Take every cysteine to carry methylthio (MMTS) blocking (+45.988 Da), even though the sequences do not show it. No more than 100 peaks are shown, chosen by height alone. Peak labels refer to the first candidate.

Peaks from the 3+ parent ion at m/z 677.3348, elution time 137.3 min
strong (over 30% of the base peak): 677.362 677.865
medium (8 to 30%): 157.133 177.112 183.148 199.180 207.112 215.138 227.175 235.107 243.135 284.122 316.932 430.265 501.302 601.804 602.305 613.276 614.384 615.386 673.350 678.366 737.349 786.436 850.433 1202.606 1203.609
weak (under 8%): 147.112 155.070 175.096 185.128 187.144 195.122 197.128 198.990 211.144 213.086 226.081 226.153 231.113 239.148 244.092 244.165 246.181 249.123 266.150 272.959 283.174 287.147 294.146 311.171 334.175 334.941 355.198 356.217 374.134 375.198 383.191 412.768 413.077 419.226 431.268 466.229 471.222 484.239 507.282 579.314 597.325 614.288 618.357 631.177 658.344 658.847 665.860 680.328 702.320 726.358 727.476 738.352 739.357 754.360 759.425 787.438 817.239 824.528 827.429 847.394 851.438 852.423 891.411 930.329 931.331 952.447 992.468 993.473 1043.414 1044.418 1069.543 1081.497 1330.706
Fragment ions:
147.112	y1
680.328	y6
737.349	y7
850.433	y8
235.107	b2
334.175	b3
952.447	b8
1081.497	b9
673.350	y7-CH4SO
786.436	y8-CH4SO
207.112	a2
738.352	y7 M+1
739.357	y7 M+2
787.438	y8-CH4SO M+1
851.438	y8 M+1
Rank 1: SFVYNNLNEVLGGM[Oxidation]DTIK
P(correct): 90%
Could also be: none found
PTMs: oxidation on M14
Elemental formula: C89H140N22O30S
Calculated mass: 2028.9826 Da
Intensity explained: 17%
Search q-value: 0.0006
Species: Saccharomyces cerevisiae
Neutral mass: 2028.983 Da

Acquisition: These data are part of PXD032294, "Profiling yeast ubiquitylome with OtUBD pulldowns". Sample from Saccharomyces cerevisiae. Conditions of this sample: material: whole cell lysate, affinity pulldown eluate; medium: YPD; time: mid-exponential phase. The digesting enzyme was trypsin. The experiment used Q Exactive as its mass spectrometer.